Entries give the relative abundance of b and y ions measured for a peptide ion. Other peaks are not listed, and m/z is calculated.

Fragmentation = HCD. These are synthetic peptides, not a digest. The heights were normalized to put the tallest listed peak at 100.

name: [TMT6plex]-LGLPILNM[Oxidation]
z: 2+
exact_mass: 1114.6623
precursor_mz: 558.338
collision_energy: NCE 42
166.05: 22.0% = y1 / 280.10: 16.0% = y2 / 343.25: 11.0% = b1 / 400.28: 37.0% = b2 / 513.36: 100.0% = b3
610.41: 14.0% = b4 / 723.50: 26.0% = b5 / 836.58: 2.0% = b6

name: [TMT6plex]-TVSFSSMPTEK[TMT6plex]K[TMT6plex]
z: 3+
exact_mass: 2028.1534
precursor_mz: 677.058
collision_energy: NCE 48
331.22: 100.0% = b1 / 367.27: 5.0% = y2++ / 376.28: 41.0% = y1 / 430.29: 46.0% = b2 / 431.79: 2.0% = y3++
517.32: 50.0% = b3 / 530.84: 7.0% = y5++ / 664.39: 18.0% = b4 / 733.53: 5.0% = y2 / 751.42: 21.0% = b5
838.45: 14.0% = b6 / 862.58: 2.0% = y3 / 963.62: 2.0% = y4 / 969.49: 3.0% = b7 / 1060.68: 6.0% = y5

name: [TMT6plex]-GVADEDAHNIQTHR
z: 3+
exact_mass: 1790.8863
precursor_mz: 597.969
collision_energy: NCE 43
175.12: 56.0% = y1 / 287.19: 18.0% = b1 / 312.18: 14.0% = y2 / 386.26: 29.0% = b2 / 413.23: 16.0% = y3
453.24: 8.0% = y7++ / 457.30: 23.0% = b3 / 512.75: 9.0% = b8++ / 541.28: 23.0% = y4 / 569.77: 11.0% = b9++
572.32: 68.0% = b4 / 626.31: 1.0% = b10++ / 654.37: 25.0% = y5 / 701.37: 17.0% = b5 / 768.41: 44.0% = y6
816.39: 100.0% = b6 / 887.43: 32.0% = b7 / 905.47: 7.0% = y7 / 976.51: 2.0% = y8 / 1091.53: 1.0% = y9

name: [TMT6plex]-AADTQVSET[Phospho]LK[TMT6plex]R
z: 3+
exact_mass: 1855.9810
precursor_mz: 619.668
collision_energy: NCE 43
175.12: 94.0% = y1 / 266.69: 13.0% = y2++ / 301.21: 34.0% = b1 / 323.23: 30.0% = y3++ / 372.24: 22.0% = b2
487.27: 100.0% = b3 / 571.31: 8.0% = y7++ / 588.32: 39.0% = b4 / 716.38: 56.0% = b5 / 815.45: 14.0% = b6
902.48: 4.0% = b7 / 1031.52: 5.0% = b8

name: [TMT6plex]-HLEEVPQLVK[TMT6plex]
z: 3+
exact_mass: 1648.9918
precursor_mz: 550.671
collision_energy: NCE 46
184.12: 4.0% = b1++ / 238.18: 1.0% = y2++ / 240.66: 5.0% = b2++ / 305.18: 23.0% = b3++ / 367.23: 100.0% = b1
369.70: 17.0% = b4++ / 376.28: 84.0% = y1 / 419.24: 1.0% = b5++ / 475.34: 69.0% = y2 / 480.31: 42.0% = b2
588.43: 47.0% = y3 / 609.36: 68.0% = b3 / 716.49: 11.0% = y4 / 738.40: 77.0% = b4 / 813.54: 10.0% = y5
837.47: 14.0% = b5

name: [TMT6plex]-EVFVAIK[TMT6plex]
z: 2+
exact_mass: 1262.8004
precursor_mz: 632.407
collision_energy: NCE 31
359.21: 98.0% = b1 / 376.28: 87.0% = y1 / 458.28: 89.0% = b2 / 489.36: 50.0% = y2 / 560.40: 100.0% = y3
605.35: 82.0% = b3 / 659.47: 64.0% = y4 / 704.42: 76.0% = b4 / 775.46: 68.0% = b5 / 806.53: 86.0% = y5
888.54: 41.0% = b6 / 905.60: 60.0% = y6

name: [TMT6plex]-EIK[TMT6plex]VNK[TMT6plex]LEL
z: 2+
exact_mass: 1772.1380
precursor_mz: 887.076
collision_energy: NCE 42
359.21: 100.0% = b1 / 464.82: 4.0% = b4++ / 472.30: 49.0% = b2 / 521.84: 5.0% = b5++ / 651.43: 15.0% = y7++
700.47: 57.0% = b6++ / 707.97: 15.0% = y8++ / 731.49: 23.0% = y4 / 757.01: 21.0% = b7++ / 821.53: 34.0% = b8++
829.55: 92.0% = b3 / 845.53: 34.0% = y5 / 928.62: 35.0% = b4 / 944.60: 25.0% = y6 / 1042.67: 31.0% = b5
1301.86: 9.0% = y7 / 1414.94: 10.0% = y8

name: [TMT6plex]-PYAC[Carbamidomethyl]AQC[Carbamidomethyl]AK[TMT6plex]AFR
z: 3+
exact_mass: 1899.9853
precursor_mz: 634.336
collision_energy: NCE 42
175.12: 100.0% = y1 / 322.19: 16.0% = y2 / 327.22: 6.0% = b1 / 375.74: 4.0% = y4++ / 393.22: 23.0% = y3
411.26: 8.0% = y5++ / 490.29: 63.0% = b2 / 491.28: 18.0% = y6++ / 555.31: 5.0% = y7++ / 561.32: 70.0% = b3
590.83: 8.0% = y8++ / 670.84: 11.0% = y9++ / 706.36: 18.0% = y10++ / 721.35: 47.0% = b4 / 750.48: 5.0% = y4
754.89: 14.0% = b9++ / 787.89: 9.0% = y11++ / 790.41: 6.0% = b10++ / 792.39: 25.0% = b5 / 821.52: 10.0% = y5
863.94: 11.0% = b11++ / 920.45: 16.0% = b6 / 981.55: 12.0% = y6 / 1080.48: 4.0% = b7 / 1109.61: 10.0% = y7
1151.52: 5.0% = b8 / 1180.65: 14.0% = y8 / 1340.68: 16.0% = y9 / 1411.71: 10.0% = y10 / 1574.78: 7.0% = y11

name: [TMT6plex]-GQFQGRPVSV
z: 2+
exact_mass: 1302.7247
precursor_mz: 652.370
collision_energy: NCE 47
118.09: 6.0% = y1 / 205.12: 23.0% = y2 / 287.19: 39.0% = b1 / 304.19: 2.0% = y3 / 401.24: 15.0% = y4
415.25: 100.0% = b2 / 452.25: 13.0% = b6++ / 500.78: 4.0% = b7++ / 550.31: 2.0% = b8++ / 557.34: 2.0% = y5
562.32: 42.0% = b3 / 593.83: 1.0% = b9++ / 614.36: 6.0% = y6 / 690.38: 23.0% = b4 / 742.42: 3.0% = y7
747.40: 18.0% = b5 / 889.49: 4.0% = y8 / 1017.55: 1.0% = y9

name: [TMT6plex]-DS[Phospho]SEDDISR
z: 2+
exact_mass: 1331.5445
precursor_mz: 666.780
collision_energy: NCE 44
175.12: 100.0% = y1 / 262.15: 19.0% = y2 / 345.20: 45.0% = b1 / 375.24: 78.0% = y3 / 490.26: 47.0% = y4
605.29: 12.0% = y5 / 821.36: 7.0% = y7 / 958.32: 10.0% = b6

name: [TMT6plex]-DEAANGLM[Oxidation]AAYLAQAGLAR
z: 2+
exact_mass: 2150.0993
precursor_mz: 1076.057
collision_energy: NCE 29
175.12: 54.0% = y1 / 246.16: 8.0% = y2 / 345.20: 84.0% = b1 / 416.26: 25.0% = y4 / 474.24: 100.0% = b2
487.30: 32.0% = y5 / 545.28: 99.0% = b3 / 615.36: 27.0% = y6 / 616.31: 97.0% = b4 / 686.39: 51.0% = y7
730.36: 88.0% = b5 / 787.38: 61.0% = b6 / 799.48: 44.0% = y8 / 900.46: 91.0% = b7 / 962.54: 49.0% = y9
1033.58: 68.0% = y10 / 1047.50: 28.0% = b8 / 1104.62: 66.0% = y11 / 1118.53: 24.0% = b9 / 1189.57: 32.0% = b10
1251.65: 27.0% = y12 / 1352.64: 24.0% = b11 / 1364.74: 11.0% = y13 / 1421.76: 32.0% = y14 / 1465.72: 22.0% = b12
1535.80: 36.0% = y15 / 1536.76: 28.0% = b13 / 1606.84: 21.0% = y16 / 1664.82: 10.0% = b14 / 1677.87: 17.0% = y17
1735.85: 5.0% = b15 / 1806.92: 19.0% = y18 / 1905.96: 6.0% = b17 / 1976.99: 10.0% = b18

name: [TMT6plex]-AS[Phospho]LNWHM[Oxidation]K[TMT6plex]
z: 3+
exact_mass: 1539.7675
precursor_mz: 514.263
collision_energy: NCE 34
301.21: 18.0% = b1 / 330.69: 69.0% = y3++ / 376.28: 100.0% = y1 / 423.73: 19.0% = y4++ / 468.21: 7.0% = b2
480.75: 6.0% = y5++ / 509.74: 15.0% = b6++ / 523.31: 98.0% = y2 / 537.29: 8.0% = y6++ / 660.37: 28.0% = y3
695.33: 57.0% = b4 / 881.41: 30.0% = b5

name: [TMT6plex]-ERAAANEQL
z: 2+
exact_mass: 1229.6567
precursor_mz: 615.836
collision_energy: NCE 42
132.10: 16.0% = y1 / 260.16: 6.0% = y2 / 329.20: 11.0% = b4++ / 359.21: 12.0% = b1 / 364.72: 11.0% = b5++
421.74: 47.0% = b6++ / 486.26: 100.0% = b7++ / 515.31: 9.0% = b2 / 550.29: 38.0% = b8++ / 586.35: 5.0% = b3
657.39: 6.0% = b4 / 728.43: 12.0% = b5 / 842.47: 39.0% = b6 / 872.46: 5.0% = y8 / 971.51: 35.0% = b7
1099.57: 3.0% = b8